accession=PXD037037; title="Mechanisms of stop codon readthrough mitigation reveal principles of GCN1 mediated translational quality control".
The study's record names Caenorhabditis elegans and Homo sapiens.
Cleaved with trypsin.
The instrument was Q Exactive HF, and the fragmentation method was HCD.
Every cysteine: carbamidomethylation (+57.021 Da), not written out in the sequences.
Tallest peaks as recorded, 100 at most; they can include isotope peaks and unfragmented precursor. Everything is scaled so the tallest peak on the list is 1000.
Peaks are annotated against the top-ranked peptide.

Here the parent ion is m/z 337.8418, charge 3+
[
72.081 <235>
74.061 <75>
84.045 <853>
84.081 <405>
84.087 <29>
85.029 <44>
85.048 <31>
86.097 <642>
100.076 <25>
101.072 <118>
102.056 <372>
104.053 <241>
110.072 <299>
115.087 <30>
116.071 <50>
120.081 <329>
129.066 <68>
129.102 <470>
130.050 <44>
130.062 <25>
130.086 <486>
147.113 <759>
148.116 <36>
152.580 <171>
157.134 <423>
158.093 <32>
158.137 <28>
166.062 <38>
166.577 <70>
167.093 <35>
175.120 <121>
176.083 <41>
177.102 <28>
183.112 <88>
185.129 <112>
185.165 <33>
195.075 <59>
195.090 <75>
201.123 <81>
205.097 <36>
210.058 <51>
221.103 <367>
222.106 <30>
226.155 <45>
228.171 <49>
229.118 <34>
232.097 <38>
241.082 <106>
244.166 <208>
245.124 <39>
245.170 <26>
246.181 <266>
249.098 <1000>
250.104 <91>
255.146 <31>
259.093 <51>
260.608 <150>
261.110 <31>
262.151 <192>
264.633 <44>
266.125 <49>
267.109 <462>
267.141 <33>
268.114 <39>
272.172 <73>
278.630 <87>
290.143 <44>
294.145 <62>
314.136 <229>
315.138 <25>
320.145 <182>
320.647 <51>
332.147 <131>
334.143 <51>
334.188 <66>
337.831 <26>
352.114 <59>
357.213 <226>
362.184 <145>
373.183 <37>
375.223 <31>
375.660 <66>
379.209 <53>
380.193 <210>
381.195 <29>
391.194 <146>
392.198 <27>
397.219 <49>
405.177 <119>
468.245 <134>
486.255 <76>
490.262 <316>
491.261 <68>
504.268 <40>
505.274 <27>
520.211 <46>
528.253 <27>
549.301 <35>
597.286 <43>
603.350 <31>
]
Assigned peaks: 147.11 -> y(1) +K, 74.06 -> y(1)++, 246.18 -> y(2) +V, 375.22 -> y(3) +E, 504.27 -> y(4) +E, 267.11 -> b(2) +EH, 380.19 -> b(3) +I, 129.10 -> y(1)-H2O, 130.09 -> y(1)-NH3, 228.17 -> y(2)-H2O, 357.21 -> y(3)-H2O, 486.26 -> y(4)-H2O, 249.10 -> b(2)-H2O, 362.18 -> b(3)-H2O, 102.06 -> a(1), 201.12 -> EV-CO internal, 229.12 -> EV internal, 241.08 -> EE-H2O internal, 259.09 -> EE internal, 379.21 -> HIQ internal, 72.08 -> immonium V, 84.05 -> immonium E-H2O, 84.08 -> immonium K-NH3, 86.10 -> immonium L/I, 101.07 -> immonium Q, 110.07 -> immonium H, 148.12 -> y(1) 13C, 250.10 -> b(2)-H2O 13C, 268.11 -> b(2) 13C, 381.20 -> b(3) 13C, 505.27 -> y(4) 13C
Best candidate: EHIQEEVK
Reliability: 99%
Modified residues: none; Chemical formula: C43H70N12O16; Calculated mass: 1010.5033 Da; Mass error: +0.3 ppm; Bonds covered: 6 of 7; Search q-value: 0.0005; Protein: ATPase inhibitor mai-2, mitochondrial (mai-2, O44441); Location: 69-76; Protein's organism: Caenorhabditis elegans; Measured neutral mass: 1010.504 Da